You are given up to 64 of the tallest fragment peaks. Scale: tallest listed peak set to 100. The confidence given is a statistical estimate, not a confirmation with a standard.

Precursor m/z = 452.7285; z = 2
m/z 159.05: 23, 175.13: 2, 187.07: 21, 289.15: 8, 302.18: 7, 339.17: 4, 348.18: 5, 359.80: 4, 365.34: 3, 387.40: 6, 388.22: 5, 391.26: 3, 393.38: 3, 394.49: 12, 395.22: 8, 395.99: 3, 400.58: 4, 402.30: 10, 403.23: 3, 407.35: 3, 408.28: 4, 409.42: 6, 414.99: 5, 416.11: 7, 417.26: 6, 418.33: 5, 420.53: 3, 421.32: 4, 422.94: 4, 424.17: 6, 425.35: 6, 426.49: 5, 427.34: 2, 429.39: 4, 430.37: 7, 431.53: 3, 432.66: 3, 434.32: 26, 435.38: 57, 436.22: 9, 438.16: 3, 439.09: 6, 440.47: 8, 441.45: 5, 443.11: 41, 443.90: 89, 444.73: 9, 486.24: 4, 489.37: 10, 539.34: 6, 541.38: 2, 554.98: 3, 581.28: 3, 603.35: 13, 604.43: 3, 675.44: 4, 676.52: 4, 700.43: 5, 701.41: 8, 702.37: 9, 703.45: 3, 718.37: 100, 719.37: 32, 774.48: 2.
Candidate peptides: {"SVDNSLNR": "firm"}
PTMs: none
Formula: C35H61N13O15
Theoretical neutral mass: 903.4410 Da
Precursor error: +1.6 ppm
Intensity explained: 51%
Measured neutral mass: 903.442 Da
Residues the ladder does not order: S1-V2
Interpreted peaks:
159.05  a2
175.13  y1
187.07  b2
289.15  y2
302.18  b3
402.30  y3
403.23  y3 iso1
416.11  b4
443.90  precursor-H2O++
486.24  b5-NH3
489.37  y4
603.35  y5
604.43  y5 iso1
700.43  y6-H2O
702.37  a7
718.37  y6
719.37  y6 iso1

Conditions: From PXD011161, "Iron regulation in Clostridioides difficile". The sample was sourced from Clostridioides difficile 050-P50-2011. Conditions of this sample: material: cells (cytoplasmic proteome); genotype: wild type; treatment: low iron; dose: 0.2 µM iron; time: exponential growth phase; medium: Clostridium difficile minimal medium (CDMM). The peptides result from digestion with trypsin. Acquisition details: instrument LTQ Orbitrap Elite, fragmentation CID. Fragment m/z values are accurate only to about 0.5.